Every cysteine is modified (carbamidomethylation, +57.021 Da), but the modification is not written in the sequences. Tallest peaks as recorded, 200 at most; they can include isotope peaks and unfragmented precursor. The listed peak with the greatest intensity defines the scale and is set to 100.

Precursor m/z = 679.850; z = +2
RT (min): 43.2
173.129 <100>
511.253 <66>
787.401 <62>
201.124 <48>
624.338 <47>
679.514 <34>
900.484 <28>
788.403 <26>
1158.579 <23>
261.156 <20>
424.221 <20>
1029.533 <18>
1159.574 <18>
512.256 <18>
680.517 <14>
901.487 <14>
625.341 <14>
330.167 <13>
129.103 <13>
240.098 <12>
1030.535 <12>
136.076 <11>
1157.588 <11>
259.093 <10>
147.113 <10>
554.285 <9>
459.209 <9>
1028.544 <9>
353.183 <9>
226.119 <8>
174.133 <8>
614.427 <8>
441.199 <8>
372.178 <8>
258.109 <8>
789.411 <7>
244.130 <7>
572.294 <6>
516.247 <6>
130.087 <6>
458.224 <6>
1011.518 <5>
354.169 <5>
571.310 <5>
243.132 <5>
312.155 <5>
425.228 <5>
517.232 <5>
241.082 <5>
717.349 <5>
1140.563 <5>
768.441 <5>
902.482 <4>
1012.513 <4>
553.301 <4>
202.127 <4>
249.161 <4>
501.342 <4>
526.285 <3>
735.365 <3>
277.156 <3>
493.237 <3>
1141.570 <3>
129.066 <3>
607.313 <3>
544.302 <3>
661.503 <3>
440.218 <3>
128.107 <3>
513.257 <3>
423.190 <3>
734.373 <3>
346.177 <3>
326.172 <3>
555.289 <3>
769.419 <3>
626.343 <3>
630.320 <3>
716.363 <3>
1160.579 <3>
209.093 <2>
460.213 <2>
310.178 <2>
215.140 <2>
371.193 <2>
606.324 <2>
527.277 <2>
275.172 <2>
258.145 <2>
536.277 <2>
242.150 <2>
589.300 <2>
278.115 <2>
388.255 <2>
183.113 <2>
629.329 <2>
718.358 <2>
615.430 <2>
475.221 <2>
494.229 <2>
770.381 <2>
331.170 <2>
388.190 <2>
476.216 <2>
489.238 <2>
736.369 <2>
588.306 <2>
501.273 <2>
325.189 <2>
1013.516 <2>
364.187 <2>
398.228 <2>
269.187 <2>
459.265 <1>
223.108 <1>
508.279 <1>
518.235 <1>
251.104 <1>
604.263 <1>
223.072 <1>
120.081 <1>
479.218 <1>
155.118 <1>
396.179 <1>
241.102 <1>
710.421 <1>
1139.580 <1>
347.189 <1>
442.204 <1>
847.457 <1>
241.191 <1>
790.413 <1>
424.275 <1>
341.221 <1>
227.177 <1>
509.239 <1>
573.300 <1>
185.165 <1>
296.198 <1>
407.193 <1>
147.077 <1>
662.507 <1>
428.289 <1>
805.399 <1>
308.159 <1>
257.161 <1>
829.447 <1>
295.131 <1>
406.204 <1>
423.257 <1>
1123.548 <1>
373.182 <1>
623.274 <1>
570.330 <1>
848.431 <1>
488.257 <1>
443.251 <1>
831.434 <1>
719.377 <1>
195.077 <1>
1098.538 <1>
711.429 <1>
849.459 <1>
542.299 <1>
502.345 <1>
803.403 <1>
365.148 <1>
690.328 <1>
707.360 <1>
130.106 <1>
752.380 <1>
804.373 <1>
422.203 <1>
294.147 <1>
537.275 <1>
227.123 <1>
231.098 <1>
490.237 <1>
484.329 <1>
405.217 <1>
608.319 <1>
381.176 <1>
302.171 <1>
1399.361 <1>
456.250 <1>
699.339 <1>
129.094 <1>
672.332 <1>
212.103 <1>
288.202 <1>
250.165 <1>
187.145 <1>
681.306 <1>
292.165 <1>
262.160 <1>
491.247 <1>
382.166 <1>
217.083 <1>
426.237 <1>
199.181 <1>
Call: SLEQLYLSYNK with an M+1 precursor, fairly high, 90%
Modifications: none
Chemical formula: C62H96N14O20
Bond coverage: 9 of 10
Residues the ladder does not order: S1-L2
Peak annotations: y1 = 147.113, y2 = 261.156, y3 = 424.221, y4 = 511.253, y5 = 624.338, y6 = 787.401, y7 = 900.484, y8 = 1028.544, y9 = 1157.588, b2 = 201.124, b3 = 330.167, b4 = 458.224, b5 = 571.310, b6 = 734.373, b7 = 847.457, y1-H2O = 129.103, y1-NH3 = 130.087, y2-NH3 = 244.130, y3-NH3 = 407.193, y4-H2O = 493.237, y4-NH3 = 494.229, y5-H2O = 606.324, y5-NH3 = 607.313, y6-NH3 = 770.381, y8-NH3 = 1011.518, y9-H2O = 1139.580, y9-NH3 = 1140.563, b2-H2O = 183.113, b3-H2O = 312.155, b4-H2O = 440.218, b4-NH3 = 441.199, b5-H2O = 553.301, b5-NH3 = 554.285, b6-H2O = 716.363, b6-NH3 = 717.349, b7-H2O = 829.447, a2 = 173.129, a3 = 302.171, SY-CO internal = 223.108, EQ-H2O internal = 240.098, QL internal = 242.150, LY-CO internal = 249.161, SY internal = 251.104, EQ internal = 258.109, LY internal = 277.156, YN internal = 278.115, YLS-H2O internal = 346.177, LEQ-H2O internal = 353.183, YLS internal = 364.187, SYN internal = 365.148, LEQ internal = 371.193, QLY internal = 405.217, imm Y = 136.076, y1-H2O iso1 = 130.106, a2 iso1 = 174.133, b2 iso1 = 202.127, EQ-H2O internal iso1 = 241.102, LY-CO internal iso1 = 250.165, y2 iso1 = 262.160, b3 iso1 = 331.170, b4-NH3 iso1 = 442.204, y4 iso1 = 512.256, y4 iso2 = 513.257, b5-NH3 iso1 = 555.289, y5-NH3 iso1 = 608.319, y5 iso1 = 625.341, y5 iso2 = 626.343, b6-NH3 iso1 = 718.358, y6 iso1 = 788.403, y6 iso2 = 789.411, y6 iso3 = 790.413, y7 iso1 = 901.487, y8-NH3 iso1 = 1012.513, y8-NH3 iso2 = 1013.516, y9-NH3 iso1 = 1141.570

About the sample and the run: The sample was sourced from Homo sapiens. Protease for the digest: trypsin. The data were collected using HCD fragmentation.